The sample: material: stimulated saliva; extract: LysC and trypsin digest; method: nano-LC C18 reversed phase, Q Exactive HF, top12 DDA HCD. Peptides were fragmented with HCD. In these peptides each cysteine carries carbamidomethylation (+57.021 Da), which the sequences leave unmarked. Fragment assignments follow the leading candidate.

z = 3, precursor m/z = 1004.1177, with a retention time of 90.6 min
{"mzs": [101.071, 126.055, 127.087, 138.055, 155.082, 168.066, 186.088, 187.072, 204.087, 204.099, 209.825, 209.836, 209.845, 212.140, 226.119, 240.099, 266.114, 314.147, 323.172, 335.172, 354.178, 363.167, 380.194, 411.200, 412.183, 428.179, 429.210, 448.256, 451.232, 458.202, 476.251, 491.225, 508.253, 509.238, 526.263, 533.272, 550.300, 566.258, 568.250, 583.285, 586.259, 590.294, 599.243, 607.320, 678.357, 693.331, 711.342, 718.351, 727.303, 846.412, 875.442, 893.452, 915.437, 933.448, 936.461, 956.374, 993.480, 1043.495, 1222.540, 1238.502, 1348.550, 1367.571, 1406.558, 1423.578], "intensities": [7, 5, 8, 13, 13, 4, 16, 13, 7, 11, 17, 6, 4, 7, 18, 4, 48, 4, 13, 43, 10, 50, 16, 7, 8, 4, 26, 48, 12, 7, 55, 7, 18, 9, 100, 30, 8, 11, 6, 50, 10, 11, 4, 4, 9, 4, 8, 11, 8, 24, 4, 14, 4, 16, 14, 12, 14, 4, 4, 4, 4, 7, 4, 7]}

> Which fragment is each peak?
y2 at 204.099, y4 at 429.210, y5 at 526.263, y6 at 583.285, y7 at 711.342, y9 at 936.461, y10 at 993.480, b3 at 266.114, b4 at 363.167, b5 at 476.251, b6 at 533.272, b7 at 590.294, b8 at 718.351, b9 at 846.412, b10 at 933.448, y2-H2O at 186.088, y2-NH3 at 187.072, y3-H2O at 314.147, y4-H2O at 411.200, y4-NH3 at 412.183, y5-NH3 at 509.238, y6-NH3 at 566.258, b10-H2O at 915.437, b11-H2O at 1043.495, a4 at 335.172, a5 at 448.256, internal-GP-CO at 127.087, internal-GP at 155.082, internal-QP at 226.119, internal-PPQ at 323.172, internal-PQQ at 354.178, internal-QGPP at 380.194, internal-PSAGD at 428.179, internal-PPQQ at 451.232, internal-PQQGP at 508.253, internal-PPLGGQ at 550.300, immonium Q at 101.071

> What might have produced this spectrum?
{"(pyro)-QGPPLGGQQSQPSAGDGNQDDGPQQGPPQQG": 0.99}